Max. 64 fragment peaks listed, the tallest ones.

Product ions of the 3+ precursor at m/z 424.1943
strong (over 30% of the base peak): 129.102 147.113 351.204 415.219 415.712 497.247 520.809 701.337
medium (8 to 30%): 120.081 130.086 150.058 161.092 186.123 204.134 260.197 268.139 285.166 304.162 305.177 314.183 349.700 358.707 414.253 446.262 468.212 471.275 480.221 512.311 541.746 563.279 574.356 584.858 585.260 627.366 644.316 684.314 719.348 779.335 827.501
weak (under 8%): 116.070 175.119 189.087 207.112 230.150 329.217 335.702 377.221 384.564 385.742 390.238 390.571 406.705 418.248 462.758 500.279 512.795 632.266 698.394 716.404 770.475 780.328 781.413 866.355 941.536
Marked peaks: 120.081 (immonium F); 161.092 (a2); 175.119 (y1); 189.087 (b2); 304.162 (y2); 468.212 (y8^2+); 541.746 (y9^2+); 585.260 (y10^2+)
Proposed sequence: TSFSGRDTDER
Estimated confidence: probable
Modifications: none | Calculated mass: 1269.5586 Da | Precursor error: +2.0 ppm | Backbone bonds with an ion: 5 of 10 | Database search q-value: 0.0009 | Organism: Akkermansia muciniphila
Another precursor seems to contribute: TKVNGPVKGELK (3+), giving 147.113 (y1); 230.150 (b2); 260.197 (y2); 329.217 (b3); 446.262 (y4); 500.279 (b5); 574.356 (y5); 770.475 (y7); 827.501 (y8); 941.536 (y9)

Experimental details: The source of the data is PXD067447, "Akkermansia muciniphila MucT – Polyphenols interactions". Species: Akkermansia muciniphila ATCC BAA-835. The sample: strain: MucT (ATCC BAA-835); material: cells; medium: basal medium; treatment: vehicle control; time: 12 h. The proteins were cleaved with trypsin. Fragment spectra were generated by HCD and measured on Orbitrap Exploris 480.